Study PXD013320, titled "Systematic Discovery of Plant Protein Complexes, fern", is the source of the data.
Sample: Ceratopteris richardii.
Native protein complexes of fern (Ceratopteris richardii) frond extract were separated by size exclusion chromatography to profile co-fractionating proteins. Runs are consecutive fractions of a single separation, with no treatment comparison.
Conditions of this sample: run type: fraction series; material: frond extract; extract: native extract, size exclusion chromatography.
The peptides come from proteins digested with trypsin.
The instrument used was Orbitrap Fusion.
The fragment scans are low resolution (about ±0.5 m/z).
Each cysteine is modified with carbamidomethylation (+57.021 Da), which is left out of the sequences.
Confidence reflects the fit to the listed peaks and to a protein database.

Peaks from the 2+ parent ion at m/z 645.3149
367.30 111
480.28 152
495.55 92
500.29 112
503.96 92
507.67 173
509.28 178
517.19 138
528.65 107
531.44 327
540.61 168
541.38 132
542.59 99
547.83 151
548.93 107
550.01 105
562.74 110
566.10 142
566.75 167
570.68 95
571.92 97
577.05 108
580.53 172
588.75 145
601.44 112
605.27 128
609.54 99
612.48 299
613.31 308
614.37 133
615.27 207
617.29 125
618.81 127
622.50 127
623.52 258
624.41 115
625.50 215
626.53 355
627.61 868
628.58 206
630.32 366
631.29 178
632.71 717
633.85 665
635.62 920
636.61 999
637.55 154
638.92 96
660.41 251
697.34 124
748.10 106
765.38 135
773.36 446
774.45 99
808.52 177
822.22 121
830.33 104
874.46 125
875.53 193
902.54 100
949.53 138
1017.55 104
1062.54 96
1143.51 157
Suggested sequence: ASNDEIEAELAK, 99%
Modified residues: none; Formula: C53H88N14O23; Calculated monoisotopic mass: 1288.6147 Da; Mass error: +0.4 ppm; Matched intensity: 30%; Cleavages seen: 7 of 11; Protein: glutamate--tRNA ligase (KP509_05G077500, A0A8T2UUV4); Position in protein: 221-232; Protein's organism: Ceratopteris richardii; Observed mass: 1288.615 Da; Stretches of unproven order: A1-N3, E9-A11
Fragment ions:
| m/z | ion |
|---|---|
| 531.44 | y5 |
| 660.41 | y6 |
| 773.36 | y7 |
| 902.54 | y8 |
| 1017.55 | y9 |
| 509.28 | y9++ |
| 517.19 | b5 |
| 630.32 | b6 |
| 830.33 | b8 |
| 1143.51 | b11 |
| 613.31 | b6-NH3 |
| 500.29 | b5-NH3 or y9-H2O++ |
| 636.61 | parent-H2O++ |
| 614.37 | b6-NH3 13C |
| 631.29 | b6 13C |
| 774.45 | y7 13C |